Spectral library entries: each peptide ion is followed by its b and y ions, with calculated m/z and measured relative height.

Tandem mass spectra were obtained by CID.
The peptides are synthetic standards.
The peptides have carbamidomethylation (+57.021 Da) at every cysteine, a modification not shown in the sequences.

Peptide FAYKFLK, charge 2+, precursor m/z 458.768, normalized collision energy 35
BEGIN PEAKS
[147.113:7] y1
[219.113:25] b2
[260.197:3] y2
[268.184:1] y4^2
[349.715:13] y5^2
[382.176:4] b3
[385.234:16] y6^2
[385.715:16] b6^2
[407.265:13] y3
[510.271:3] b4
[535.360:13] y4
[657.340:5] b5
[698.424:100] y5
[769.461:21] y6
[770.424:36] b6
END PEAKS

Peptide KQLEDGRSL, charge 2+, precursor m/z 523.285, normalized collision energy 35
BEGIN PEAKS
[216.632:1] y4^2
[219.134:2] y2
[257.161:10] b2
[274.145:1] y5^2
[338.667:1] y6^2
[370.245:9] b3
[375.235:5] y3
[395.209:1] y7^2
[414.222:14] b7^2
[432.257:93] y4
[457.738:46] b8^2
[459.238:12] y8^2
[499.287:15] b4
[547.283:71] y5
[614.314:49] b5
[671.336:2] b6
[676.326:50] y6
[789.410:100] y7
[827.437:1] b7
[917.469:86] y8
END PEAKS

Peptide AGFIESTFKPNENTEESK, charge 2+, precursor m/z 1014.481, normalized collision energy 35
BEGIN PEAKS
[363.187:2] y3
[389.218:2] b4
[491.256:1] b9^2
[492.230:3] y4
[518.261:5] b5
[524.233:1] y9^2
[588.281:1] y10^2
[593.278:5] y5
[605.293:1] b6
[661.325:1] b12^2
[706.341:4] b7
[707.321:10] y6
[712.339:1] y12^2
[718.346:1] b13^2
[755.855:10] y13^2
[768.870:1] b14^2
[820.376:7] y14^2
[833.391:1] b15^2
[836.363:7] y7
[853.409:6] b8
[876.918:8] y15^2
[897.913:1] b16^2
[941.429:2] b17^2
[950.406:10] y8
[950.452:10] y16^2
[978.963:1] y17^2
[981.504:5] b9
[1047.459:100] y9
[1078.557:2] b10
[1175.554:32] y10
[1192.600:2] b11
[1321.642:5] b12
[1322.622:21] y11
[1423.670:10] y12
[1435.685:3] b13
[1510.702:13] y13
[1536.733:2] b14
[1639.745:6] y14
[1665.776:5] b15
[1752.829:1] y15
[1794.818:8] b16
[1881.850:1] b17
[1899.897:1] y16
END PEAKS

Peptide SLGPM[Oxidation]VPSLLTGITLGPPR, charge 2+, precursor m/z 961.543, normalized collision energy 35
BEGIN PEAKS
[272.172:1] y2
[355.198:1] b4
[369.224:4] y3
[426.246:8] y4
[456.269:1] y9^2
[502.233:1] b5
[539.330:4] y5
[569.353:1] y11^2
[601.301:12] b6
[640.378:13] y6
[661.396:1] y13^2
[698.354:1] b7
[710.930:1] y14^2
[753.462:2] y7
[784.447:1] y15^2
[785.386:1] b8
[810.483:8] y8
[832.974:25] y16^2
[861.485:36] y17^2
[898.470:4] b9
[911.531:10] y9
[918.027:2] y18^2
[1011.554:3] b10
[1024.615:9] y10
[1112.602:3] b11
[1137.699:2] y11
[1169.623:1] b12
[1224.731:3] y12
[1282.708:5] b13
[1321.784:100] y13
[1383.755:2] b14
[1420.852:5] y14
[1496.839:4] b15
[1553.861:3] b16
[1567.888:1] y15
[1650.913:1] b17
[1664.940:1] y16
[1721.962:1] y17
[1747.966:1] b18
[1835.046:1] y18
END PEAKS

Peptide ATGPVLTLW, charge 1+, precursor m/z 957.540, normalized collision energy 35
BEGIN PEAKS
[318.181:5] y2
[327.166:2] b4
[419.229:2] y3
[426.235:5] b5
[532.313:15] y4
[539.319:43] b6
[631.381:1] y5
[640.366:31] b7
[728.434:17] y6
[753.451:100] b8
[785.456:47] y7
[886.503:2] y8
END PEAKS

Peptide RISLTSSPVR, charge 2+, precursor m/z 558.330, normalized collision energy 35
BEGIN PEAKS
[175.119:39] y1
[270.192:5] b2
[273.156:1] y5^2
[274.187:2] y2
[286.182:3] b5^2
[323.680:1] y6^2
[329.698:4] b6^2
[357.224:6] b3
[371.240:13] y3
[373.214:2] b7^2
[380.222:2] y7^2
[421.740:3] b8^2
[458.272:11] y4
[470.309:11] b4
[471.274:9] b9^2
[480.280:3] y9^2
[545.304:15] y5
[571.356:13] b5
[646.352:16] y6
[658.388:15] b6
[745.420:80] b7
[759.436:14] y7
[842.473:6] b8
[846.468:51] y8
[941.541:100] b9
[959.552:62] y9
END PEAKS